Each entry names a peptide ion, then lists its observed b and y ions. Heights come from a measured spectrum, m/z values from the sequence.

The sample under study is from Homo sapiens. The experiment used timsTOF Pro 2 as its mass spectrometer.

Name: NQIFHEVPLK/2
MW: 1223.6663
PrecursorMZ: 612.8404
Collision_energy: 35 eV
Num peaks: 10
260.20 15 y2+
356.19 67 b3+
357.25 78 y3+
456.32 43 y4+
585.36 55 y5+
722.42 67 y6+
769.36 33 b6+
868.43 100 b7+
869.49 53 y7+
982.57 31 y8+

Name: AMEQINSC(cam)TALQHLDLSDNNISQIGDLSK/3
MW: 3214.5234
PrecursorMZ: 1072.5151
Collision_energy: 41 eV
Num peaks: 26
347.23 46 y3+
424.23 67 y8++
460.19 52 b4+
462.26 44 y4+
519.28 100 y5+
573.27 51 b5+
632.36 38 y6+
687.31 42 b6+
752.39 54 y14++
847.45 61 y8+
934.38 23 b8+
960.54 16 y9+
1014.46 87 b18++
1055.54 45 y19++
1074.58 32 y10+
1091.06 10 y20++
1106.46 25 b10+
1128.50 46 b20++
1219.54 29 b11+
1221.60 14 y22++
1265.12 58 y23++
1322.14 56 y24++
1349.13 54 b24++
1378.68 23 y25++
1390.68 72 y13+
1507.23 55 y27++

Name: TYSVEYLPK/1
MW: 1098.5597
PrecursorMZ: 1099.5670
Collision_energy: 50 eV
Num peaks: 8
357.25 72 y3+
451.22 62 b4+
520.31 72 y4+
580.26 50 b5+
649.36 57 y5+
743.32 100 b6+
835.46 44 y7+
856.41 77 b7+

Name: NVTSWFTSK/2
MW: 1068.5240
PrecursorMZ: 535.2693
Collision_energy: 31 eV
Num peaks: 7
234.14 55 y2+
335.19 41 y3+
482.26 76 y4+
668.34 75 y5+
755.37 74 y6+
856.42 100 y7+
955.49 12 y8+

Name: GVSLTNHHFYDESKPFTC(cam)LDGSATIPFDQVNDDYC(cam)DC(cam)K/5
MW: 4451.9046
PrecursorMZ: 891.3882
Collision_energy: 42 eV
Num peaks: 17
307.14 60 y2+
373.14 18 y5++
422.17 74 y3+
572.30 50 b6+
582.20 85 y4+
636.29 59 b11++
745.26 52 y5+
838.32 50 y13++
860.29 90 y6+
930.44 32 b16++
980.96 100 b17++
993.49 79 b9+
1060.98 79 b18++
1089.36 42 y8+
1175.03 84 b20++
1188.43 54 y9+
1389.65 14 b25++

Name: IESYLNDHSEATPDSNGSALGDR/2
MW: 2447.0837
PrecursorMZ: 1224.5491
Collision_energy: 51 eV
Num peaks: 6
835.38 90 b7+
876.42 67 y9+
972.44 77 b8+
1088.50 53 y11+
1188.52 100 b10+
1259.55 53 b11+

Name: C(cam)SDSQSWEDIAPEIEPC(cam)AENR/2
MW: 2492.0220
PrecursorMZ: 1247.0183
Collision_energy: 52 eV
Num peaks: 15
450.13 87 b4+
489.24 100 y4+
578.19 21 b5+
665.22 96 b6+
746.33 87 y6+
851.30 43 b7+
875.37 50 y7+
988.45 64 y8+
1095.37 50 b9+
1117.49 41 y9+
1208.45 99 b10+
1214.55 92 y10+
1279.49 80 b11+
1285.58 50 y11+
1505.58 34 b13+